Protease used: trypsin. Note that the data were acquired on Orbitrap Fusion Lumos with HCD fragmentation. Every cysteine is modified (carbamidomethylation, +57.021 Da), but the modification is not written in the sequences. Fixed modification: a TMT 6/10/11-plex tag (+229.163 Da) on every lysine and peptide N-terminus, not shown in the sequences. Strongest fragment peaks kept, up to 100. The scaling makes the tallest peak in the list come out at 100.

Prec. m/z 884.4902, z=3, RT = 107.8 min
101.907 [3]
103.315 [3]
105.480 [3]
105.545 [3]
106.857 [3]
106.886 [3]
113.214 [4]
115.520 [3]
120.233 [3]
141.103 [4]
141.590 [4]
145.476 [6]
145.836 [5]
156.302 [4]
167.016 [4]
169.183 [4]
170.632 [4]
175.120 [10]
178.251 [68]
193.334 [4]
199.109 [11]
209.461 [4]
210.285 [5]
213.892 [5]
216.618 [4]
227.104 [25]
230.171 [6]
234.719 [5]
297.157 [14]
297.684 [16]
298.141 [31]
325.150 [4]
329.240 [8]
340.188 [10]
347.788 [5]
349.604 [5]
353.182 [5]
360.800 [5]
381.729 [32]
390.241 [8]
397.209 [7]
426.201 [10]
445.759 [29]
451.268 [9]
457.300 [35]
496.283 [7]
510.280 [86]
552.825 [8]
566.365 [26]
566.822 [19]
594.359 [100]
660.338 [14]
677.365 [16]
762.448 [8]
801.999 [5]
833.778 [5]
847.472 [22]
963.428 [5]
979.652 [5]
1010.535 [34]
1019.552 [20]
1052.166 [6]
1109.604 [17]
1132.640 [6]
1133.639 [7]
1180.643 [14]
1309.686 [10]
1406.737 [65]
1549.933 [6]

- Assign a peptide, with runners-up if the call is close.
  - VQHPAQELLPEAVYGLPELYR, 0.99

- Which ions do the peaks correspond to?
  594.359 → b3
510.280 → b7++
1406.737 → y12
457.300 → b2
1010.535 → y8
381.729 → b5++
298.141 → int. PEA
445.759 → b6++
566.365 → a3
227.104 → int. PE
847.472 → y7
1019.552 → b7
566.822 → b8++
1109.604 → y9
677.365 → y5
297.684 → b3++
660.338 → y5-NH3
297.157 → int. PAQ
1180.643 → y10
199.109 → int. PE-CO
1309.686 → y11
426.201 → int. PAQE
340.188 → int. LPE
175.120 → y1
451.268 → y3
329.240 → b1
762.448 → b5
397.209 → int. PEAV
1133.639 → b8 isotope
230.171 → whole tag
1132.640 → b8

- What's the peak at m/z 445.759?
  m/z 445.759 is b6++: the first 6 residues (VQHPAQ), charge 2+.

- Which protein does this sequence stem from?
  N-acetyl-gamma-glutamyl-phosphate reductase (argC, B8FW47), residues 121 to 141.

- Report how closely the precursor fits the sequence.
  The deviation from the calculated m/z of 884.4847 is +6.3 ppm.